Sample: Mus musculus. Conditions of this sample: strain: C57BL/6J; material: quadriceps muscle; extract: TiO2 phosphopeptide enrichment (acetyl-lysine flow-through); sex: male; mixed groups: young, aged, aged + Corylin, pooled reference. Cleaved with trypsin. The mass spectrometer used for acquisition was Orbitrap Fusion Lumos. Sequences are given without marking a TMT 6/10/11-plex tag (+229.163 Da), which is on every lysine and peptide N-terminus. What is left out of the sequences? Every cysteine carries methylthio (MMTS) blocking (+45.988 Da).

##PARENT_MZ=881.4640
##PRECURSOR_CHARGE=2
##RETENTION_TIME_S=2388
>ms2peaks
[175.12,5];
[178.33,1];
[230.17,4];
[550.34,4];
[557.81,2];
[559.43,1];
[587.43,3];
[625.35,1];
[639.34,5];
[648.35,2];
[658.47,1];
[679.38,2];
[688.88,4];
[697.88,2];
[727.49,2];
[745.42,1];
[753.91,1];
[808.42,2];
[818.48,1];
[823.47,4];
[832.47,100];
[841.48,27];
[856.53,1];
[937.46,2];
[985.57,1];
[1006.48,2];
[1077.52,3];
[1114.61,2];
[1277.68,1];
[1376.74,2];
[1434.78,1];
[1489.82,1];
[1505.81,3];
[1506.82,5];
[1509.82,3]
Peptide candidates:
1. KAS[Phospho]EEEYVIR - 0.99
Modifications: phosphorylation on S3; Intensity explained: 75%; Bonds covered: 7 of 9; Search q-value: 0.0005; Source protein: Rho guanine nucleotide exchange factor 6 (Arhgef6, Q8K4I3); Location: 637-646; Measured neutral mass: 1760.913 Da; Order taken from the database: Y7-I9
Labelled peaks:
  175.12 y(1)
  550.34 y(4)
  679.38 y(5)
  808.42 y(6)
  937.46 y(7)
  587.43 b(1)
  658.47 b(2)
  1006.48 y(8)-H3PO4
  1077.52 y(9)-H3PO4
  727.49 b(3)-H3PO4
  856.53 b(4)-H3PO4
  985.57 b(5)-H3PO4
  1114.61 b(6)-H3PO4
  557.81 b(6)-H3PO4 2+
  1277.68 b(7)-H3PO4
  639.34 b(7)-H3PO4 2+
  1376.74 b(8)-H3PO4
  688.88 b(8)-H3PO4 2+
  1489.82 b(9)-H3PO4
  745.42 b(9)-H3PO4 2+
  559.43 a(1)
  832.47 precursor-H3PO4 2+
  230.17 tag ion